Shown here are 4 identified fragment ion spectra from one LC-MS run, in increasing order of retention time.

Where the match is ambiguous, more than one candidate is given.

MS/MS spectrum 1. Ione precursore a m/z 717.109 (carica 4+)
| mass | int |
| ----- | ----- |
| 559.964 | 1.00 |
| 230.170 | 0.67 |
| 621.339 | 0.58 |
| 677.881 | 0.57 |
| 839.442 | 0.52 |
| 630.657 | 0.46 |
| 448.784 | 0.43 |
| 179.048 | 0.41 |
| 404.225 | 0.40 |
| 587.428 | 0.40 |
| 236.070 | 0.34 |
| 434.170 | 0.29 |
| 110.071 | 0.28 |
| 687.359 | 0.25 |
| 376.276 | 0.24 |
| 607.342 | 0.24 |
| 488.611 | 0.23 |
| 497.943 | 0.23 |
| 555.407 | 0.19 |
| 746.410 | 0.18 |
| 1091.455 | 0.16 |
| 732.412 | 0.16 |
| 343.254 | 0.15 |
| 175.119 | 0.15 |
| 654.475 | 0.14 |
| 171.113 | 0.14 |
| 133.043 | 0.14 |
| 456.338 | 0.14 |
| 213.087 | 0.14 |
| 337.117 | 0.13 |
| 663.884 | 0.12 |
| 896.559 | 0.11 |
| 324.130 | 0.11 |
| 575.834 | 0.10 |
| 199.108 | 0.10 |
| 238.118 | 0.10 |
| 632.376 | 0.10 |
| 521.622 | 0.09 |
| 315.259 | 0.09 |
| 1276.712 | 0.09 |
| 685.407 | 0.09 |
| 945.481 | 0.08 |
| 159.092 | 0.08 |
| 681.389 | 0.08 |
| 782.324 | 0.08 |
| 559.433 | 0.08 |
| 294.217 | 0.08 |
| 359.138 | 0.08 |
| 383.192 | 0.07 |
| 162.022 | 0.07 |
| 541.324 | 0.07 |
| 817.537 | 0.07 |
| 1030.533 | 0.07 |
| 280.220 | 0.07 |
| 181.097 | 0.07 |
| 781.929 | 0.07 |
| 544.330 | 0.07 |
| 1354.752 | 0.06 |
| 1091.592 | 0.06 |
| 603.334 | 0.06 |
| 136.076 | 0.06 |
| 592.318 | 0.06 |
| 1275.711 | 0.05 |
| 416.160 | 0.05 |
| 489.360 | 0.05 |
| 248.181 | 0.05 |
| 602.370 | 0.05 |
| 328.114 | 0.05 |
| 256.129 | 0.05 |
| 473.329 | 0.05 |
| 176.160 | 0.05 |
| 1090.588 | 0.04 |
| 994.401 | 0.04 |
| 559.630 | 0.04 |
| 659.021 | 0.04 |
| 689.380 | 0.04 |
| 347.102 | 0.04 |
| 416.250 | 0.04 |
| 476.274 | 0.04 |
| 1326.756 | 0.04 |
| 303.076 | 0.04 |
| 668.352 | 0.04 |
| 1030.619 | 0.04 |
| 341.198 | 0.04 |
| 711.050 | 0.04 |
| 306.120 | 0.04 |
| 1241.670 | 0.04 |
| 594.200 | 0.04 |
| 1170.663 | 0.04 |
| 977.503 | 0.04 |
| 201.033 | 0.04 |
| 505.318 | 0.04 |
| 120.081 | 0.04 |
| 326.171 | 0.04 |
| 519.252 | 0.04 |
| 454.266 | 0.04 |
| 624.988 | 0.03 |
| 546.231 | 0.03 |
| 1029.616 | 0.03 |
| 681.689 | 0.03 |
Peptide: [TMT6plex]-K[TMT6plex]PPDAGGC[Carbamidomethyl]LHADPDLGVLC[Carbamidomethyl]PTGC[Carbamidomethyl]
Match probability: 99%
Other possibilities: -
Elemental formula: C116[13C]8H199N31[15N]2O38S3 | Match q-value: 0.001
Labelled peaks:
H immonium	110.071
C(cam) immonium	133.043
internal LG	171.113
y1	179.048
internal PT-H2O	181.097
internal PT	199.108
internal PD	213.087
tag ion	230.170
y2	236.070
internal PTG-H2O	238.118
internal PTG	256.129
b1^2	294.217
internal HAD	324.130
internal PDL	326.171
internal DPD	328.114
y3	337.117
internal C[Carbamidomethyl]PT	359.138
internal PDLG	383.192
y4-H2O	416.160
y4	434.170
b4^2	448.784
b10^3	497.943
b11^3	521.622
b7^2	541.324
a1	559.433
b12^3	559.964
b1	587.428
b13^3	592.318
y5	594.200
b8^2	621.339
b14^3	630.657
b15^3	668.352
b9^2	677.881
b16^3	687.359
b10^2	746.410
b11^2	781.929
b12^2	839.442
b4	896.559
b14^2	945.481
b16^2	1030.533
b8	1241.670
a9	1326.756
b9	1354.752

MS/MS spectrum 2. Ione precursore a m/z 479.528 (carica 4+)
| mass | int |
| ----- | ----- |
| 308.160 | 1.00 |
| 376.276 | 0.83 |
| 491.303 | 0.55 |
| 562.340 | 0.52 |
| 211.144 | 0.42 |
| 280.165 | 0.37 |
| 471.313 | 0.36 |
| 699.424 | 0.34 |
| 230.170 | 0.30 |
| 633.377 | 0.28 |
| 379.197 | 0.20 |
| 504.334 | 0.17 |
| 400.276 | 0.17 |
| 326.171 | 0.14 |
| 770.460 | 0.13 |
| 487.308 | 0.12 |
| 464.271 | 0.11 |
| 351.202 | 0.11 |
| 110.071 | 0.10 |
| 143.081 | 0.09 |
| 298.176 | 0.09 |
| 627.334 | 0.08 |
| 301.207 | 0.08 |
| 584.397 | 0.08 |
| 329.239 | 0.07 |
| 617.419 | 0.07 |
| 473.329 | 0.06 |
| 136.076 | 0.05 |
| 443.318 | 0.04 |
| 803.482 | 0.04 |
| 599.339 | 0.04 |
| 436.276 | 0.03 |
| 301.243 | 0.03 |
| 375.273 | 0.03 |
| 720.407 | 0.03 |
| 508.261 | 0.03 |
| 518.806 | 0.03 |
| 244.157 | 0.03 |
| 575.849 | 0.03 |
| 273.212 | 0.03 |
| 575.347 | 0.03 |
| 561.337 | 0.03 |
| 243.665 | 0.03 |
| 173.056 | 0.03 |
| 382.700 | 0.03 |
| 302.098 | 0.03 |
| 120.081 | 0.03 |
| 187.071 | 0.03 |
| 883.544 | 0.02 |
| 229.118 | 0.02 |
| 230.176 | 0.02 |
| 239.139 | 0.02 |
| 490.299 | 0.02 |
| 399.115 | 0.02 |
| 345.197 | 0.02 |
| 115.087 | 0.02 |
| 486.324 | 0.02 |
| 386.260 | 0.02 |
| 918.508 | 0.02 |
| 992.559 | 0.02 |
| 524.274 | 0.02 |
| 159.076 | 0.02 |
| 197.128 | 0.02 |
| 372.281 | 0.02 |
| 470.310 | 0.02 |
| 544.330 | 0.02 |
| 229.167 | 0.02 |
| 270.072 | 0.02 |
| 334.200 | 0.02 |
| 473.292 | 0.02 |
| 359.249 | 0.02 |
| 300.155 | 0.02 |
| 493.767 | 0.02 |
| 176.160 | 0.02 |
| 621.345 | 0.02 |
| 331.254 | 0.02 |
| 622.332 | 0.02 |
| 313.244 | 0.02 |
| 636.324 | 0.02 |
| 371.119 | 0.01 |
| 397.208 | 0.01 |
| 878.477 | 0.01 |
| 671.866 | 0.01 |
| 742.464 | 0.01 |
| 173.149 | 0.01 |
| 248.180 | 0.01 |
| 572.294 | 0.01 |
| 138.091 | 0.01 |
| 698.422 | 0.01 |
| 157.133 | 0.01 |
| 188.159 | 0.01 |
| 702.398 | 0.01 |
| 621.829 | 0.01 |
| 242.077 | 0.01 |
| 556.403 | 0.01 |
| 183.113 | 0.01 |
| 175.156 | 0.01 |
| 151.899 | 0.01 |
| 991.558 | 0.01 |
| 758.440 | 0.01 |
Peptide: [TMT6plex]-VAAIDALNN[Deamidated]GELQK[TMT6plex]
Match probability: 85%
Other possibilities: -
Elemental formula: C78[13C]8H145N19[15N]2O27
Labelled peaks:
tag ion	230.170
y2-NH3^2	244.157
internal AID	300.155
a1	301.243
internal N[Deamidated]GE	302.098
b1	329.239
y1-NH3	359.249
a2	372.281
y1	376.276
b2	400.276
a3	443.318
b3	471.313
y2-H2O	486.324
y2-NH3	487.308
y2	504.334
y7-NH3^2	508.261
a4	556.403
b4	584.397
y3	617.419
b5	699.424
a6	742.464
b6	770.460
y5	803.482
b7	883.544
y6	918.508

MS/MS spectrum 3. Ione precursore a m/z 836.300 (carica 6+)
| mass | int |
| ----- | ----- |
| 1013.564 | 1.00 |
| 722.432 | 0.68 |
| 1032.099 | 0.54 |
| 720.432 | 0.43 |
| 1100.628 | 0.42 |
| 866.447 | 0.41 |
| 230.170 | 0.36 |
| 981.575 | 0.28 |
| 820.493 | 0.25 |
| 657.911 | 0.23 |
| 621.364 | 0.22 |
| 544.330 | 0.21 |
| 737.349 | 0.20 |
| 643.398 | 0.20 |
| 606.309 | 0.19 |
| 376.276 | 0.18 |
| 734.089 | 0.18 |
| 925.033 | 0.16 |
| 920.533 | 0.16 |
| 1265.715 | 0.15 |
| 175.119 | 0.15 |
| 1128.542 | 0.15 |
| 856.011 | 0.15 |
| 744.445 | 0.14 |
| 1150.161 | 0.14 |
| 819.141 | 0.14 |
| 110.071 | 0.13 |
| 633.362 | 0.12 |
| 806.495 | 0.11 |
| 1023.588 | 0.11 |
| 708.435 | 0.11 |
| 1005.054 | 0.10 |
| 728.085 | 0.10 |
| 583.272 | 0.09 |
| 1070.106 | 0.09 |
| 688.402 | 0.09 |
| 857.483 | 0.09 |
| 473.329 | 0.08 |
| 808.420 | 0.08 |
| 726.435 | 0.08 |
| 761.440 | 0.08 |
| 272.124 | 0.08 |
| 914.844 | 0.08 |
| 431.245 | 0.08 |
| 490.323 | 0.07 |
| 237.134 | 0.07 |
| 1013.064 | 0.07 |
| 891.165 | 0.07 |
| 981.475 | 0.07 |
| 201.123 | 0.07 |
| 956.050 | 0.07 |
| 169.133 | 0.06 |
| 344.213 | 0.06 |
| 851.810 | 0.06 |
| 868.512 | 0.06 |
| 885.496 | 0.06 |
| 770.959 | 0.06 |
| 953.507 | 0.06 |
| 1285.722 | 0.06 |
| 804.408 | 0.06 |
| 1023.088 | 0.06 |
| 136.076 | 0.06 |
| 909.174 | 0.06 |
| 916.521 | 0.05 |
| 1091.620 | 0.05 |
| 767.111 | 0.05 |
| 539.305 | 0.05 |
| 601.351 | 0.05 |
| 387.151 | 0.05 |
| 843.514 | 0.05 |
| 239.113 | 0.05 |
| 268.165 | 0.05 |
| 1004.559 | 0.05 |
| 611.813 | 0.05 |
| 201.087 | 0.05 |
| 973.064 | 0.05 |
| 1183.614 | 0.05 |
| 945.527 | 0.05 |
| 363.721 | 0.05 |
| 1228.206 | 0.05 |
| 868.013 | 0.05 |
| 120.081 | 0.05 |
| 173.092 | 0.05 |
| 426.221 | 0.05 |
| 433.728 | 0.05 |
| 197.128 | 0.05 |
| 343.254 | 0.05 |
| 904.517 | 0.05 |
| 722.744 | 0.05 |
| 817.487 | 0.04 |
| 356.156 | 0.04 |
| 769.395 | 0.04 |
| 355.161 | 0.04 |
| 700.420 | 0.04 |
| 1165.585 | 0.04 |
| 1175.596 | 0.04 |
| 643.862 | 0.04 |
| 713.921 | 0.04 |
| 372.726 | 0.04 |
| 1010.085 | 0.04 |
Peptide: [TMT6plex]-NSLVTVNK[TMT6plex]EPVAEADIMATN[Deamidated]GVVHTINTVLRPPANK[TMT6plex]PQER isolated at M+1
Match probability: 90%
Other possibilities: -
Elemental formula: C210[13C]12H371N58[15N]3O67S
Labelled peaks:
H immonium	110.071
internal PV-CO	169.133
internal AT	173.092
y1	175.119
internal PV	197.128
internal AE	201.087
internal SL	201.123
tag ion	230.170
internal VH	237.134
internal HT	239.113
internal PVA	268.165
internal AEA	272.124
b1	344.213
internal PQE	355.161
internal AEAD	387.151
b2	431.245
b3	544.330
internal PVAEAD	583.272
internal NK[TMT6plex]E	601.351
y9^2	633.362
b4	643.398
b8^2	657.911
y16^3	688.402
internal VNK[TMT6plex]E	700.420
b9-NH3^2	713.921
b9^2	722.432
b5-H2O	726.435
y17^3	734.089
b5	744.445
y18^3	767.111
b10^2	770.959
y12^2	817.487
y20^3	819.141
b11^2	820.493
b6	843.514
b12^2	856.011
y21^3	857.483
y13^2	868.013
y5-H2O	868.512
y22^3	891.165
y23^3	914.844
y14-NH3^2	916.521
b13^2	920.533
y14^2	925.033
b14^2	956.050
y15-NH3^2	973.064
y15^2	981.575
b15-H2O^2	1004.559
b15-NH3^2	1005.054
b15^2	1013.564
y16-H2O^2	1023.088
y16-NH3^2	1023.588
y16^2	1032.099
b16^2	1070.106
y17-H2O^2	1091.620
y17^2	1100.628
y18^2	1150.161
y20^2	1228.206
y9	1265.715
y21^2	1285.722

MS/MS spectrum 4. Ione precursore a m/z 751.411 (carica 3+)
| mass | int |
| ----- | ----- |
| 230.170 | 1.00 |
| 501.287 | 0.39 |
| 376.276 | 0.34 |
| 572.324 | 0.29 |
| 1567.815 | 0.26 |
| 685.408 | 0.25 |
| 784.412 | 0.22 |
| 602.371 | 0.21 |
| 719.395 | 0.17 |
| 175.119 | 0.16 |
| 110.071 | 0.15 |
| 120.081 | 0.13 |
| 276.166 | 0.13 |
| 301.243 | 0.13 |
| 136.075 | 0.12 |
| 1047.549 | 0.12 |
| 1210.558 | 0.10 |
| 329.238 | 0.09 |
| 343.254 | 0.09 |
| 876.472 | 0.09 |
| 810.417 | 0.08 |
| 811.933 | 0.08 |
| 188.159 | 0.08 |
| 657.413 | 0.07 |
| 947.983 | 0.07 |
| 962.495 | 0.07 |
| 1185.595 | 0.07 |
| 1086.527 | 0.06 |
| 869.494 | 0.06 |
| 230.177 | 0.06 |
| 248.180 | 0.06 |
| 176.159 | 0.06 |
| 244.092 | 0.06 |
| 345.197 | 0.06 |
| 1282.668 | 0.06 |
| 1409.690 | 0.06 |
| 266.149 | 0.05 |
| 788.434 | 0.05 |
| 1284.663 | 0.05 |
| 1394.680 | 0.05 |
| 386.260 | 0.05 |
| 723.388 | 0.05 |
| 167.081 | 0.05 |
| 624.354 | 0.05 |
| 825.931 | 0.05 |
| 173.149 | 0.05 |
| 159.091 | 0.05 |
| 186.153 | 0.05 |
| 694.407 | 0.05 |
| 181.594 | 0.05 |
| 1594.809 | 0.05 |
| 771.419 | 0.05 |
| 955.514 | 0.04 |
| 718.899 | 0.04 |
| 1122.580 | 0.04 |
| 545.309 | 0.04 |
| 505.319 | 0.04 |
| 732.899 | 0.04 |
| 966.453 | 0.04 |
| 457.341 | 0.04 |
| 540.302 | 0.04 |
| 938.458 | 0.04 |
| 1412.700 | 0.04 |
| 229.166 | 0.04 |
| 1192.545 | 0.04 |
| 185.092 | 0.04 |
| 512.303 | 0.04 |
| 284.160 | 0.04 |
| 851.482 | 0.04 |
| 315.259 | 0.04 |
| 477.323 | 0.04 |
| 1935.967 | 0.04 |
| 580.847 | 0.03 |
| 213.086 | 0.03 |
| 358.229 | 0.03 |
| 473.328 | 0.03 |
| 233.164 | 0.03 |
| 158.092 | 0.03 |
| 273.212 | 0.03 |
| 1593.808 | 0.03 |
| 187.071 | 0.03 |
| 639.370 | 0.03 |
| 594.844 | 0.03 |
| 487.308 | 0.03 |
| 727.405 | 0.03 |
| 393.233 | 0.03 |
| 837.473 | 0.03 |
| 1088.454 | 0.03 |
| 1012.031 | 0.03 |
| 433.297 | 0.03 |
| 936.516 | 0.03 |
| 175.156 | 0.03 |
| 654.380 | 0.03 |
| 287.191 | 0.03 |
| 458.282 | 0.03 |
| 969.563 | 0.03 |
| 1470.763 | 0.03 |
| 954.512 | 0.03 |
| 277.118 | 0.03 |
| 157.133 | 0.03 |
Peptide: [TMT6plex]-VGDAIPSVVVFEGEPEK[TMT6plex] + a sodium ion in place of a proton (+21.982 Da) (site open)
Match probability: 90%
Other possibilities: -
Labelled peaks:
F immonium	120.081
tag ion	230.170
internal GDA	244.092
internal PSV-H2O	266.149
internal PSV	284.160
a1	301.243
b1	329.238
y1	376.276
b2	386.260
y2-H2O	487.308
b3	501.287
y2	505.319
b4	572.324
y3	602.371
a5	657.413
b5	685.408
y12^2	784.412
y5	788.434
b7-H2O	851.482
b7	869.494
y14^2	876.472
y16^2	962.495
y7	1086.527
y8	1185.595
y9	1284.663
y11	1470.763
y12	1567.815

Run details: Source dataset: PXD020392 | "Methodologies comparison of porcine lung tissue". Sample organism: Sus scrofa domesticus. The study compares lung proteomes of control pigs and pigs that breathed hydrogen sulfide, using this as a test case for MS2, SPS-MS3 and real-time-search MS3 acquisition of TMT-labelled peptides. All conditions are pooled in one TMT 11-plex, so each run holds a mix of control and H2S samples and differs only in acquisition method. The sample: material: lung tissue; tmt mix: control and hydrogen sulfide inhalation lung samples; fraction: fraction 4. Protease used: trypsin. Fragmentation by HCD; spectra measured on Orbitrap Fusion Lumos.